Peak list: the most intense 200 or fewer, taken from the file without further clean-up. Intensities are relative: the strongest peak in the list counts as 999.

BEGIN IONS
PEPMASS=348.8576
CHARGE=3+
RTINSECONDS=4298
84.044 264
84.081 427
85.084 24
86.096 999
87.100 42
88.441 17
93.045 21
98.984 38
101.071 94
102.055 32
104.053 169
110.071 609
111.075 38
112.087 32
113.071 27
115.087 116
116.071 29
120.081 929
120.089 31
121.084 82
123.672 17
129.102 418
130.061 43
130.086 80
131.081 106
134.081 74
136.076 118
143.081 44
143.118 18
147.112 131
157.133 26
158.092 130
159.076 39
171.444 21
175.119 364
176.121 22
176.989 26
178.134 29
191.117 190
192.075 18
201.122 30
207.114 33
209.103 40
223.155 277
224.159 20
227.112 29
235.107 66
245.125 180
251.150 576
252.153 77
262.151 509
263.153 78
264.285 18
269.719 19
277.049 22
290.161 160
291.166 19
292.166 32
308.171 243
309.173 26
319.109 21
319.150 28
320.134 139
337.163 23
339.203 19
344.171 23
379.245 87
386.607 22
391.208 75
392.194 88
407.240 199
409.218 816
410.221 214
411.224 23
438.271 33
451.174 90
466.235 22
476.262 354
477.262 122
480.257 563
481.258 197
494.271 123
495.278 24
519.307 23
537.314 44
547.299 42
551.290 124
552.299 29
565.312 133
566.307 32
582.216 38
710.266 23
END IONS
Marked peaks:
y_1	175.12
y_2	262.15
y_3	409.22
y_4	480.26
y_5	551.29
b_2	251.15
b_3	308.17
b_4	407.24
b_5	494.27
b_6	565.31
y_1-NH3	158.09
y_2-NH3	245.13
y_3-H2O	391.21
y_3-NH3	392.19
b_3-H2O	290.16
b_5-H2O	476.26
b_6-H2O	547.30
a_2	223.16
a_4	379.25
a_6	537.31
internal AA-CO	115.09
internal SA-CO	131.08
internal AA	143.08
internal SA	159.08
internal FS-CO	207.11
internal FS	235.11
Imm-L/I	86.10
Imm-H	110.07
Imm-R-NH3	112.09
Imm-F	120.08
Imm-L/I 13C	87.10
Imm-H 13C	111.08
Imm-F 13C	121.08
y_1 13C	176.12
a_2 13C	224.16
b_2 13C	252.15
y_2 13C	263.15
b_3-H2O 13C	291.17
b_3 13C	309.17
y_3 13C	410.22
y_3 13C2	411.22
b_5-H2O 13C	477.26
y_4 13C	481.26
b_5 13C	495.28
Possible sequences:
#1 HLGVSAAFSR, 99%
Elemental formula: C46H73N15O13
Mass error: -0.2 ppm
Order taken from the database: H1-L2

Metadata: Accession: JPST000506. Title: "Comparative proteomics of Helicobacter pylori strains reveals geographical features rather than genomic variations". Sample details: organism: Helicobacter pylori. enzyme=trypsin.